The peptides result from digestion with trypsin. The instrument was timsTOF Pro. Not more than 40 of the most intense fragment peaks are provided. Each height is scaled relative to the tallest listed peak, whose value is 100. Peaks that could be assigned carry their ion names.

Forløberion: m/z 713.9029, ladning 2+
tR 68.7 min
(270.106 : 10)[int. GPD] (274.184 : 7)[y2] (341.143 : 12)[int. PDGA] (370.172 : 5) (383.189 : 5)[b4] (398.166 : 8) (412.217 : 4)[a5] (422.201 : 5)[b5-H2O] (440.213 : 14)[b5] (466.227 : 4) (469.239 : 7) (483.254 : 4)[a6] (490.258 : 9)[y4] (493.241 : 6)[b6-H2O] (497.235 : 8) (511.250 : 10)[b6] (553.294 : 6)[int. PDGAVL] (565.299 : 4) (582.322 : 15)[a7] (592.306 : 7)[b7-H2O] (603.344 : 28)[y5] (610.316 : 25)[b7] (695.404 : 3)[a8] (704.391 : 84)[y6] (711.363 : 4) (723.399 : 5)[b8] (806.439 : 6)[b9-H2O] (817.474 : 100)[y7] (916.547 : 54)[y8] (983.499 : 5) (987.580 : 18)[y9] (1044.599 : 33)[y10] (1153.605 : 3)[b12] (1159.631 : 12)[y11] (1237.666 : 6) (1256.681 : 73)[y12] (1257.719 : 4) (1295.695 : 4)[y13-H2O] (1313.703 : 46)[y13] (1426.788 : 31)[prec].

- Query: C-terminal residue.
  R, that is, arginine.

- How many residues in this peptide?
  Residues: 14.

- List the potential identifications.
  - LGPDGAVLTITDVR | almost certain

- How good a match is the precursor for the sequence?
  Since the calculated m/z is 713.8986, the error works out to +6.0 ppm.

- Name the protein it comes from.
  Basement membrane-specific heparan sulfate proteoglycan core protein-like isoform X1 (LOC109088265, A0A9Q9XY61, Cyprinus carpio), residues 70 to 83 (shared; other genes: 4).